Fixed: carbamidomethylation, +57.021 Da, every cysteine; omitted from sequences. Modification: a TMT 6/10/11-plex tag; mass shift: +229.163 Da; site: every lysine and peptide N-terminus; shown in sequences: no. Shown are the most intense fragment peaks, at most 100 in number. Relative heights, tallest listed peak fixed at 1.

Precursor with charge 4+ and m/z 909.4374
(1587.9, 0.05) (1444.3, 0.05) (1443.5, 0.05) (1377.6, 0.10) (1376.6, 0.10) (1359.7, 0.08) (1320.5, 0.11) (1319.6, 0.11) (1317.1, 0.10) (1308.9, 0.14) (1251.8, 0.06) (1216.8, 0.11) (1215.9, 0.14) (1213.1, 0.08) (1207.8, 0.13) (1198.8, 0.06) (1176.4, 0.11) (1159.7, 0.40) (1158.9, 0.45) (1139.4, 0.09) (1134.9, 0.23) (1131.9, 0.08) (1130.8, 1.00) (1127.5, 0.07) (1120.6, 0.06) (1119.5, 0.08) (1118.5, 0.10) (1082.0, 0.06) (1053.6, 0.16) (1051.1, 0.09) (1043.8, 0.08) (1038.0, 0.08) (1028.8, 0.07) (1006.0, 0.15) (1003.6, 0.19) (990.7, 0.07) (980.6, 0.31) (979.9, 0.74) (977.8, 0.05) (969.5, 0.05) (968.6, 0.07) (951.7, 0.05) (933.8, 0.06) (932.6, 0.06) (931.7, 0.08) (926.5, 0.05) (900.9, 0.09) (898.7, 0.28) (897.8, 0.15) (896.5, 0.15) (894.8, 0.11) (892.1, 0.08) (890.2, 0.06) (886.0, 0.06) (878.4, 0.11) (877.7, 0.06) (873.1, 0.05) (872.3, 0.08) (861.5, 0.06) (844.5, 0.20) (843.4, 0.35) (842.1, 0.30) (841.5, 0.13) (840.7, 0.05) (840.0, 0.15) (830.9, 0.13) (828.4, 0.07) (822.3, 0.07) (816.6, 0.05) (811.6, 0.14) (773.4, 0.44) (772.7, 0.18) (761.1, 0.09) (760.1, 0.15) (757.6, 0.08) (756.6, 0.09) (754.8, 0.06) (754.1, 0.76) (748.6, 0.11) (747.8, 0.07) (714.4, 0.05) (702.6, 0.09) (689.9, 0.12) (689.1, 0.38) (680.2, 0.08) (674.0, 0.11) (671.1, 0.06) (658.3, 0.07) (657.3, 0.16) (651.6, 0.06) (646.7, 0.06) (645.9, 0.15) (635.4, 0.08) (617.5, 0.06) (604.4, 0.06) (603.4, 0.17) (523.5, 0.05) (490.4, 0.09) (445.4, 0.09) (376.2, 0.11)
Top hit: ASGPDGECDSNGPGFYLYDLGSTHGTFLNK, probability 99%
PTMs: only the fixed ones | Elemental formula: C154[13C]8H238N38[15N]2O53S | Calculated monoisotopic mass: 3633.7088 Da | Error: +3.2 ppm | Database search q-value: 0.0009 | Protein: Kanadaptin (SLC4A1AP, Q9BWU0) | Location: 163-192 | Organism: Homo sapiens | Precursor neutral mass: 3633.720 Da
Explained peaks:
376.2  y1
445.4  b3
490.4  y2
523.5  y7 2+
603.4  y3
604.4  y3 isotope
617.5  y9 2+
645.9  y10 2+
657.3  b5
658.3  b5 isotope
689.1  b12 2+
702.6  y16 3+ or y11 2+
714.4  b6
754.1  y18 3+
760.1  y12 2+
841.5  y13 2+
843.4  b7
844.5  b7 isotope
878.4  y22 3+
931.7  y23 3+
979.9  y15 2+
1003.6  b8
1118.5  b9
1119.5  b9 isotope
1158.9  y19 2+
1215.9  y20 2+
1317.1  y22 2+
1319.6  b11
1320.5  b11 isotope
1376.6  b12
1377.6  b12 isotope

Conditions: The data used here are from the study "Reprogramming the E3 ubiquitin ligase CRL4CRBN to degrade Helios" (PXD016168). The sample analysed here came from Homo sapiens. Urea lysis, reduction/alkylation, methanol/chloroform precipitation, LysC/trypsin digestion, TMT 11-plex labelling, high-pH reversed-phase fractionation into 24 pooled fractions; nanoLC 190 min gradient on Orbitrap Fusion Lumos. Sample details: run type: fraction series; strain: Jurkat; material: cells; health: T-cell acute lymphoblastic leukemia cell line; time: 4 hours; tmt channels: vehicle (DMSO) x3, ALV1 1 µM, ALV2 1 µM; fraction: 23. Digestion protease: trypsin. Instrument: Orbitrap Fusion Lumos; fragmentation: CID. MS2 resolution: low (0.5 m/z tolerance).